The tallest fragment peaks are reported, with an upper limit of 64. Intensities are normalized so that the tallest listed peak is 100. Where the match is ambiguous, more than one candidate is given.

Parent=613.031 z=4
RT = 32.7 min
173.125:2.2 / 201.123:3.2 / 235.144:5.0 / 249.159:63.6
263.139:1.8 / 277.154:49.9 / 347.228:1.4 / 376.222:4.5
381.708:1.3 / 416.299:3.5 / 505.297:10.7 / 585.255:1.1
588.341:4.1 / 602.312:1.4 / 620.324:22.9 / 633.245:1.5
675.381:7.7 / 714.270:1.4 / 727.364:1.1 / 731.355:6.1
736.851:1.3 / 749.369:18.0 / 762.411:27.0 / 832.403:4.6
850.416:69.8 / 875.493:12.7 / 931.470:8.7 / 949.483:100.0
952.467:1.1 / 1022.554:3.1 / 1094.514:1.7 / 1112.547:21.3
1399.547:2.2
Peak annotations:
  762.411 y7+
  875.493 y8+
  675.381 y6+
  588.341 y5+
  416.299 y3+
  1022.554 y9+
  714.270 b14++
  381.708 y7++
  736.851 y13++
Match: TGGDTGHDHVGDDYFLSSGDKIR
Estimated probability: 90%
Modifications: none
Elemental formula: C103H153N31O39
Theoretical neutral mass: 2448.0942 Da
Backbone bonds with an ion: 7 of 22
Protein match: Phytanoyl-CoA dioxygenase (SMACR_04372, A0A8S8ZDE0)
Taxon: Sordaria macrospora
Measured neutral mass: 2448.095 Da
Order taken from the database: T1-V10, G11-Y14, G19-D20, K21-R23

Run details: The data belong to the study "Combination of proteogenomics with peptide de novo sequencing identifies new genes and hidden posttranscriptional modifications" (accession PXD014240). The sample comes from Sordaria macrospora. Sample details: strain: R19027 (wild type); genotype: wild type; genome: PRJNA391581; material: mycelium; time: 7 days; medium: BMM liquid medium; method: trypsin digestion, pH 8. Proteolysis: trypsin.